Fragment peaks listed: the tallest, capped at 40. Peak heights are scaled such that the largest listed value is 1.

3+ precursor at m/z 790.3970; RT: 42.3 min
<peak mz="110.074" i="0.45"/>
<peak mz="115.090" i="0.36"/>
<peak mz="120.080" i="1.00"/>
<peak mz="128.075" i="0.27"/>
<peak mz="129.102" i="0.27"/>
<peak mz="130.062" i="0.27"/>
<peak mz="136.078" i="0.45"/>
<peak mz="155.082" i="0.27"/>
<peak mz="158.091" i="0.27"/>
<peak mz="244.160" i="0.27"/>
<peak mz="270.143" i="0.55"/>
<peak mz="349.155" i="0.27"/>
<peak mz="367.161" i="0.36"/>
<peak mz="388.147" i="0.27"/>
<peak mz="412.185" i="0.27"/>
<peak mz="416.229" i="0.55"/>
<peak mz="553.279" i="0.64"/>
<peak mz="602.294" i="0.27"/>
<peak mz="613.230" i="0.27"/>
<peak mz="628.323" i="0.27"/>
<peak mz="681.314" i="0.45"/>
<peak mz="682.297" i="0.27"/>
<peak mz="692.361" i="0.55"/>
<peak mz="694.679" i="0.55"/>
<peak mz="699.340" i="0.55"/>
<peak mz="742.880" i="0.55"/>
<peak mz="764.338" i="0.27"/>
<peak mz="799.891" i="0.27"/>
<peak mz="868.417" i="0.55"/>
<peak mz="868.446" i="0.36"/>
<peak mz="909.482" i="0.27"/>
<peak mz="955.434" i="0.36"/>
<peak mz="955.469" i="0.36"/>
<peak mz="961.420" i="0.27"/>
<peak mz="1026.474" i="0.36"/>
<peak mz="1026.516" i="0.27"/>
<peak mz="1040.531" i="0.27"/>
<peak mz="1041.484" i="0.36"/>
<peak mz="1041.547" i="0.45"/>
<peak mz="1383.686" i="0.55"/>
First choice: TSVPGTEVNTPLFASSLDHGPSR (0.90)
PTMs: none
Molecular formula: C102H161N29O36
Error: +1.4 ppm
Explained intensity: 47%
Backbone bonds with an ion: 9 of 22
Observed mass: 2368.169 Da
Residues the ladder does not order: T1-V3, P4-V8, P11-F13, S16-D18, G20-R23
Fragment ions:
110.074 immonium H
120.080 immonium F
155.082 int(PG)
158.091 y1-NH3
270.143 b3-H2O
416.229 y4
553.279 y5
692.361 y13++
694.679 y20+++
742.880 y14++
799.891 y15++
868.417 y8
955.469 y9
1026.516 y10
1383.686 y13

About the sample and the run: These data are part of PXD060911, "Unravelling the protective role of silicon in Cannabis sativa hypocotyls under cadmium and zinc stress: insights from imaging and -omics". Source species: Cannabis sativa. Enzyme: trypsin. Measured on TripleTOF 6600 (CID).